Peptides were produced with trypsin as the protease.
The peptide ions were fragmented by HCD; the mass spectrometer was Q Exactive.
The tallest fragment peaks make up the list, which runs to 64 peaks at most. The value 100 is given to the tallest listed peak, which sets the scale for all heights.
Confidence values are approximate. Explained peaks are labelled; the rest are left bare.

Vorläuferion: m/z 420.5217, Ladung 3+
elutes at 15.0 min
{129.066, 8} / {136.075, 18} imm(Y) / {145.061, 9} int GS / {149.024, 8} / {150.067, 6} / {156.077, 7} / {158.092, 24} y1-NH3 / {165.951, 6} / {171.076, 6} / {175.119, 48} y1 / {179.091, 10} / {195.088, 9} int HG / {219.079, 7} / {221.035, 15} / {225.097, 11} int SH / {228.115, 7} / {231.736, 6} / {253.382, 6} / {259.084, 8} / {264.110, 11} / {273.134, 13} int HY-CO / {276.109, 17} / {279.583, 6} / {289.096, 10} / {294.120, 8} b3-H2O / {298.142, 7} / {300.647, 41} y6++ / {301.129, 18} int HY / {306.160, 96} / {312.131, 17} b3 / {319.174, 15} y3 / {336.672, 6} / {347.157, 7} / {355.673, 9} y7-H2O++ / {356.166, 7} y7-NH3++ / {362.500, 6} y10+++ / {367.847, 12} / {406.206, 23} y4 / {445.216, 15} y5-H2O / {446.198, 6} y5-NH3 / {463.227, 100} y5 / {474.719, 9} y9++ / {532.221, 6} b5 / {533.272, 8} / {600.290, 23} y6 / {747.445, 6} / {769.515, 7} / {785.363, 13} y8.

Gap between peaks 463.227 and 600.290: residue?
The residue matching the gap of 137.063 is histidine (H), residue mass 137.059.

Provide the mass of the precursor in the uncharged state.
1258.543 Da, calculated as (m/z − 1.00728) × 3.

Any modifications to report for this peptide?
The answer is no.

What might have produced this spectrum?
SSHYGQHGSGSR (confidence 99%)